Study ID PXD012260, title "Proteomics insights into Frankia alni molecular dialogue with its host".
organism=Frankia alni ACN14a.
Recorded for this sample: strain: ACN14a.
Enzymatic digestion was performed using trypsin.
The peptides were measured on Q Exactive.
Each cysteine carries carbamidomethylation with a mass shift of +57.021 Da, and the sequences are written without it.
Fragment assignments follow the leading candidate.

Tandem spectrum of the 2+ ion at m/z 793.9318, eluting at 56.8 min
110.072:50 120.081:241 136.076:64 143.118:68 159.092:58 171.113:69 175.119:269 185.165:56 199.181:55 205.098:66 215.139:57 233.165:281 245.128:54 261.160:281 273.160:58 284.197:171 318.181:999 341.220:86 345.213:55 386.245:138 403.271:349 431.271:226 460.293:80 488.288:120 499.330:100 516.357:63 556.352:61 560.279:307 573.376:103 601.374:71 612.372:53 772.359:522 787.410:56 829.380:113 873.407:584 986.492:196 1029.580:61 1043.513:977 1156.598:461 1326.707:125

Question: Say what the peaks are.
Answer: {"F immonium": 120.081, "internal-GL-CO": 143.118, "internal-GL": 171.113, "y1": 175.119, "internal-FG": 205.098, "internal-IT": 215.139, "a2": 233.165, "b2": 261.160, "internal-GLL": 284.197, "b3": 318.181, "internal-GLLG": 341.220, "y5": 560.279, "a6": 573.376, "b6": 601.374, "y7": 772.359, "y8": 873.407, "y9": 986.492, "y10": 1043.513, "y11": 1156.598, "y13": 1326.707}

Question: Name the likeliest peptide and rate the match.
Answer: IFGLLGITPDEANAR (0.99)

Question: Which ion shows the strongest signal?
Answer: m/z 318.181, ion b3, the first 3 residues (IFG), charge 1+.

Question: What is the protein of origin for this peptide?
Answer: Aspartate--tRNA(Asp/Asn) ligase (aspS, Q0RRF5), residues 514 to 528.

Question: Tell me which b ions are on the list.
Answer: b2, b3 and b6.

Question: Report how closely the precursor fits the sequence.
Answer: The mass error is +1.7 ppm, as the calculated m/z is 793.9305.